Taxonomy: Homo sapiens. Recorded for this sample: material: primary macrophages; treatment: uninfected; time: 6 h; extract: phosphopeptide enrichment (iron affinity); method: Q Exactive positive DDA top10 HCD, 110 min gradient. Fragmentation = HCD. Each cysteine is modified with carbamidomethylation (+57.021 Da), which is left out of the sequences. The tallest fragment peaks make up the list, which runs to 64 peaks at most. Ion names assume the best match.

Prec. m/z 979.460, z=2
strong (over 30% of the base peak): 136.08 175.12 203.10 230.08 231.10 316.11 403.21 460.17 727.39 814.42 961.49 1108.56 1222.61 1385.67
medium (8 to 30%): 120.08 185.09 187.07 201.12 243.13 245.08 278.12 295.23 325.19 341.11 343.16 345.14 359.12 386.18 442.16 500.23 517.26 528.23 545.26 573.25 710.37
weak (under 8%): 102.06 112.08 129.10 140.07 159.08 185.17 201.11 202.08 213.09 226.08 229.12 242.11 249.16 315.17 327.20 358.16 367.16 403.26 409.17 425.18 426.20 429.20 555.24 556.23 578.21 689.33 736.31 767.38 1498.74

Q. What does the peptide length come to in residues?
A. 16 residues long.

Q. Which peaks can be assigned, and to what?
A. 175.12 is y1 | 403.21 is y3 | 517.26 is y4 | 727.39 is y6 | 814.42 is y7 | 961.49 is y8 | 1108.56 is y9 | 1222.61 is y10 | 1385.67 is y11 | 1498.74 is y12 | 231.10 is b2 | 345.14 is b3 | 460.17 is b4 | 573.25 is b5 | 736.31 is b6 | 386.18 is y3-NH3 | 500.23 is y4-NH3 | 710.37 is y6-NH3 | 213.09 is b2-H2O | 442.16 is b4-H2O | 555.24 is b5-H2O | 556.23 is b5-NH3 | 203.10 is a2 | 545.26 is a5 | 185.09 is internal-SP | 201.12 is internal-DI-CO | 202.08 is internal-ND-CO | 229.12 is internal-DI | 230.08 is internal-ND | 278.12 is internal-YN | 325.19 is internal-PLN | 341.11 is internal-END-H2O | 343.16 is internal-NDI | 359.12 is internal-END | 425.18 is internal-YNF | 102.06 is immonium E | 120.08 is immonium F | 136.08 is immonium Y

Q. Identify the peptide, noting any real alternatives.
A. TENDIYNFFSPLNPMR (confidence 99%)

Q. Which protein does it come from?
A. Heterogeneous nuclear ribonucleoprotein H2 (HNRNPH2, P55795), residues 301 to 316.

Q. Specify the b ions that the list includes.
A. b2, b3, b4, b5 and b6.